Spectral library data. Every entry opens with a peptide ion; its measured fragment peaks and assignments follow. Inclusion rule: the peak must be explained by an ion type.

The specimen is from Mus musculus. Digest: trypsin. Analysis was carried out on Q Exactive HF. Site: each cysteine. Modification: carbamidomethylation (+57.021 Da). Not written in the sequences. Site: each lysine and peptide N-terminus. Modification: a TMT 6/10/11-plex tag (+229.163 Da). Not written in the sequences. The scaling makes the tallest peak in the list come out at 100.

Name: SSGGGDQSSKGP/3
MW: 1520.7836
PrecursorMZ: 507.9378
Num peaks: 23
101.072 12 imm. Q
115.051 3 internal GG
116.071 73 y1
145.061 3 internal SG
173.056 10 internal GD
173.093 68 y2
230.078 3 internal GGD
230.171 100 intact tag
317.203 11 b1
404.234 5 b2
445.298 5 internal SK
461.256 21 b3
490.281 4 a4
502.320 5 internal SKG
518.279 37 b4
530.352 22 y3
547.306 5 a5
575.300 52 b5
617.383 22 y4
675.356 4 b10(2+)
690.326 54 b6
704.416 18 y5
818.384 4 b7
Probability correct: 99%

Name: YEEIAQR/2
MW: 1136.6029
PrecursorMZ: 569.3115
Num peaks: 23
101.072 15 imm. Q
102.056 6 imm. E
112.087 5 imm. R-17
136.076 15 imm. Y
158.092 25 y1-17
175.119 100 y1
200.103 15 internal AQ
230.171 96 intact tag
259.093 7 internal EE
286.151 18 y2-17
303.178 4 y2
357.189 5 y3-17
365.239 6 a1
374.215 6 y3
393.234 14 b1
487.302 24 y4
522.277 25 b2
616.344 13 y5
623.323 18 a3
651.320 90 b3
736.407 5 a4
764.404 31 b4
835.440 27 b5
Probability correct: 99%